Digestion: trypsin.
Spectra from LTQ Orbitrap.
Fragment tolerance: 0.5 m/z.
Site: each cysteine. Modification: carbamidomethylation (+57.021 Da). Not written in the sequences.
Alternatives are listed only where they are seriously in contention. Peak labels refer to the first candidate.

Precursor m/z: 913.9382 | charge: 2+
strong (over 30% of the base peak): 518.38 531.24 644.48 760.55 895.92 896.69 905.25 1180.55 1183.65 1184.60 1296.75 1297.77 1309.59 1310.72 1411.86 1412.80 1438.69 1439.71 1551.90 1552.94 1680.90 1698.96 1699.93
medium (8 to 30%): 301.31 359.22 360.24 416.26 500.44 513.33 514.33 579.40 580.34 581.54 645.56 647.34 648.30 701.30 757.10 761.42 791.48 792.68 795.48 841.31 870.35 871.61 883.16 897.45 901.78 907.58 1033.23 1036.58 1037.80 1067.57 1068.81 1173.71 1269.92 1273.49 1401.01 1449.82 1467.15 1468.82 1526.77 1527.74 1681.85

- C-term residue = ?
  The residue is lysine (K).

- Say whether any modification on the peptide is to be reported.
  Nope.

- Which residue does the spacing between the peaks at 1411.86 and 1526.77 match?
  The distance between the peaks is 114.91, which fits the residue mass of aspartate (D), 115.03.

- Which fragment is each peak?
  518.38 (y4); 647.34 (y5); 760.55 (y6); 907.58 (y7); 1036.58 (y8); 1183.65 (y9); 1296.75 (y10); 1411.86 (y11); 1526.77 (y12); 1698.96 (y14); 301.31 (b3); 416.26 (b4); 531.24 (b5); 644.48 (b6); 791.48 (b7); 1067.57 (b9); 1180.55 (b10); 1309.59 (b11); 1438.69 (b12); 1551.90 (b13); 1680.90 (b14); 500.44 (y4-H2O); 513.33 (b5-H2O); 905.25 (parent-H2O²⁺); 645.56 (b6 isotope); 761.42 (y6 isotope); 792.68 (b7 isotope); 1184.60 (y9 isotope); 1297.77 (y10 isotope); 1310.72 (b11 isotope); 1412.80 (y11 isotope); 1439.71 (b12 isotope); 1527.74 (y12 isotope); 1552.94 (b13 isotope); 1681.85 (b14 isotope); 1699.93 (y14 isotope)

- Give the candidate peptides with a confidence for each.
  {"KGDDDIFEFLEELEK": "99%"}

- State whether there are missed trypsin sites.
  Yes, 1; the enzyme did not cut after K1.

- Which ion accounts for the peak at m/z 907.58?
  The signal at m/z 907.58 is annotated y7: the last 7 residues (FLEELEK), charge 1+.